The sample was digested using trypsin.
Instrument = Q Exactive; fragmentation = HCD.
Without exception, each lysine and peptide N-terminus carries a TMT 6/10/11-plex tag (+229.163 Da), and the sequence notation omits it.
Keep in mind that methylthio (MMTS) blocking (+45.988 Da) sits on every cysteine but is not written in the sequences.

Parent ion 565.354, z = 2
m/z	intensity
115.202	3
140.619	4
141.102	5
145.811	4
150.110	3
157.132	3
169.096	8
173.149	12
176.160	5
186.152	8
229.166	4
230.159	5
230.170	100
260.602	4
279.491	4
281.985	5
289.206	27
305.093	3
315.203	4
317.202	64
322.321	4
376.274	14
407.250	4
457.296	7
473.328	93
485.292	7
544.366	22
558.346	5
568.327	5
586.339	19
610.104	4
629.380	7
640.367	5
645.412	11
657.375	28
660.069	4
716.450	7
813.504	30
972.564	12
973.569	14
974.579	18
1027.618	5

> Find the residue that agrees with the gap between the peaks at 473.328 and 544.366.
Gap: 71.038 | Match: alanine (A) | Residue mass: 71.037

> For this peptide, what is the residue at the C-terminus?
That is lysine (K).

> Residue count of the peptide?
A total of 7 residues.

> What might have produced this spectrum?
SPATAPK
ID confidence: confident, 99%
Alternatives: nothing close

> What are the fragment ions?
230.17 cleaved tag; 473.33 y2; 317.20 b1; 813.50 y6; 657.38 b5; 289.21 a1; 544.37 y3; 586.34 b4; 376.27 y1; 645.41 y4; 169.10 internal PA; 457.30 a3; 629.38 a5; 485.29 b3; 716.45 y5; 558.35 a4; 141.10 internal PA-CO; 568.33 b4-H2O; 407.25 y6++

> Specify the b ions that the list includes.
b1, b3, b4 and b5.

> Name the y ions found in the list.
y1, y2, y3, y4, y5 and y6.